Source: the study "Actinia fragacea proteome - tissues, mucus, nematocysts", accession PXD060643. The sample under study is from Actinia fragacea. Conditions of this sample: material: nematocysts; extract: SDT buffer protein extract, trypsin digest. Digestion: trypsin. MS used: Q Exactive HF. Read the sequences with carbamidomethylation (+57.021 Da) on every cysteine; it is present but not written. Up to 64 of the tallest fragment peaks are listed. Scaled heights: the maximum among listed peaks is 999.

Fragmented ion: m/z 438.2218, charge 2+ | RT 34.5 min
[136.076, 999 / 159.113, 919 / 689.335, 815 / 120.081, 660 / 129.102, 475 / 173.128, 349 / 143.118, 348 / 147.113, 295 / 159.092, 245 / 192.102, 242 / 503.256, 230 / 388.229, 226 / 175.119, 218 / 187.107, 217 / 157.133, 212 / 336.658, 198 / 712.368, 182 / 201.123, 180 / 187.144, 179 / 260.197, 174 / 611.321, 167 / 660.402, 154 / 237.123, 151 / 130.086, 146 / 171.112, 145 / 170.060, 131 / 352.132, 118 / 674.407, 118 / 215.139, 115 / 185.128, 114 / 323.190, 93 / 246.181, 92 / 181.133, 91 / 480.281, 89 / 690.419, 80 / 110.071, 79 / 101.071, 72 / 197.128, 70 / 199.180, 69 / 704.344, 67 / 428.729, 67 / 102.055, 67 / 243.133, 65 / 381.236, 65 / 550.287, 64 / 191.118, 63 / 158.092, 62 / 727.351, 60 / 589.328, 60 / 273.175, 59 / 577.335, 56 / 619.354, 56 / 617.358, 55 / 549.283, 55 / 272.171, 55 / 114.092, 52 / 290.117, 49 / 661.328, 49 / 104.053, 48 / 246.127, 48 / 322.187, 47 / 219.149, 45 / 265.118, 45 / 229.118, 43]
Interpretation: YTMGYLK
Certainty: 99%
Modifications: none | Theoretical neutral mass: 874.4259 Da | Precursor mass error: +3.6 ppm | Share of listed intensity explained: 27% | Bond coverage: 5 of 6 | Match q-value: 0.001 | Measured neutral mass: 874.429 Da
Peaks accounted for: 104.053 -> immonium M; 129.102 -> y1-H2O; 130.086 -> y1-NH3; 136.076 -> immonium Y; 147.113 -> y1; 237.123 -> a2; 260.197 -> y2; 265.118 -> b2; 290.117 -> int(TMG); 352.132 -> int(MGY); 480.281 -> y4; 611.321 -> y5; 712.368 -> y6